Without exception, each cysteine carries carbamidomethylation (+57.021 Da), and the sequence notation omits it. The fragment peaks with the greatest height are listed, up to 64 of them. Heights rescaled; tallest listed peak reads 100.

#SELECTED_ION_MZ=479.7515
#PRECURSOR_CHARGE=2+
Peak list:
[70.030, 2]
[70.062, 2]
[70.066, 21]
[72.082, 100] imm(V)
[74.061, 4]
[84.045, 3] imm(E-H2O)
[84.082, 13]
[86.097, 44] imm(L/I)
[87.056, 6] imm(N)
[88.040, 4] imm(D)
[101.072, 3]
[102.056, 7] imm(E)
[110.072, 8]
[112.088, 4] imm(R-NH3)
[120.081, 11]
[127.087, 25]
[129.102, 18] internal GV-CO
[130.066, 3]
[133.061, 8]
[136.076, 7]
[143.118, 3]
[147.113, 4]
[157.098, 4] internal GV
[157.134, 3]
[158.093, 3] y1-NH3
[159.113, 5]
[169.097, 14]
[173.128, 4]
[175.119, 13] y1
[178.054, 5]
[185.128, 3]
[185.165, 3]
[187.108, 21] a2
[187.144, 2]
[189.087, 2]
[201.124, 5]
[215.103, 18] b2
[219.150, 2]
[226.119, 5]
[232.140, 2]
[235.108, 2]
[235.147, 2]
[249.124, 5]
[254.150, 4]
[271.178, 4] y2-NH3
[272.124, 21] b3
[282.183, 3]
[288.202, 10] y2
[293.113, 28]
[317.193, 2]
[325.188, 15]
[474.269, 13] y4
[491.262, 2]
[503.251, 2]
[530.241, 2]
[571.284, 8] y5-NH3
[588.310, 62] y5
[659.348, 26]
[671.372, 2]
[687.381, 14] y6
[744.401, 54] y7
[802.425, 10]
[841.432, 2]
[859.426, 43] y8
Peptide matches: {"VDGVNGELR": 0.99}
Molecular formula: C39H67N13O15
Precursor mass error: +0.5 ppm
Protein's organism: Pseudomonas aeruginosa
Observed mass: 957.488 Da

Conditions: Species: Pseudomonas aeruginosa BWHPSA046. Recorded for this sample: strain: PAO1; material: total cell lysate; extract: streptavidin enrichment of desthiobiotin-clicked proteins. Enzyme: trypsin. Which instrument? Q Exactive Plus. Fragment m/z values are singly charged equivalents where a charge could be assigned, and as recorded otherwise.